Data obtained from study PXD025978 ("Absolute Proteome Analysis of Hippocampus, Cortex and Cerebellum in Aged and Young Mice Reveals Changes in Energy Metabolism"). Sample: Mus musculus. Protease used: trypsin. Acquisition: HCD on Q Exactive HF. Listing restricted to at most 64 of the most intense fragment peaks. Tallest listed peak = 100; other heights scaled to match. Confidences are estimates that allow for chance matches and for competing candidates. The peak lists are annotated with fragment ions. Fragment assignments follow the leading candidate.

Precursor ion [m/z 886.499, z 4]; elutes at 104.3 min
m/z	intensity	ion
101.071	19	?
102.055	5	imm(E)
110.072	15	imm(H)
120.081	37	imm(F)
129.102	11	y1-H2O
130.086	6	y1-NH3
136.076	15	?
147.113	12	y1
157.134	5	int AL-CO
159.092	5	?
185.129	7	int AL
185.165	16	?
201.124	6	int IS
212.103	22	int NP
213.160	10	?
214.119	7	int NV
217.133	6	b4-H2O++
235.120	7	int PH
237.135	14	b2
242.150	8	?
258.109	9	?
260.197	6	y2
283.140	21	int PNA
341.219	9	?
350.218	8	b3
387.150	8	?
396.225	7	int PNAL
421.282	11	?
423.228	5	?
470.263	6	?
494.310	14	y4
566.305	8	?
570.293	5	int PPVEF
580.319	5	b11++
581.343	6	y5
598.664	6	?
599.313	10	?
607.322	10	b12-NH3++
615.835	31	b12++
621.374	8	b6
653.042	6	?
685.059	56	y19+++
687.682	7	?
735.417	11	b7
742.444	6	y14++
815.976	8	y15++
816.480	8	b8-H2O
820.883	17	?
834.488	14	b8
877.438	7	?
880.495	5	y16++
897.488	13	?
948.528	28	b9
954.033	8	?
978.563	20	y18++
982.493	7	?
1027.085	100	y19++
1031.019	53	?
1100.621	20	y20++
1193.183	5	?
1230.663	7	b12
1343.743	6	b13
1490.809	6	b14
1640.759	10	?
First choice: VHLTGINVNPNALFPPVEFPAPRGTPLISPHIK [confident]
Mods: none
Monoisotopic mass: 3541.9562 Da
Intensity explained: 67%
Source protein: Fatty acid synthase (Fasn, P19096)
Residues: 803-835
Organism: Mus musculus
Stretches of unproven order: V1-H2, T4-I6, P10-N11, P16-V17, P20-I28, P30-H31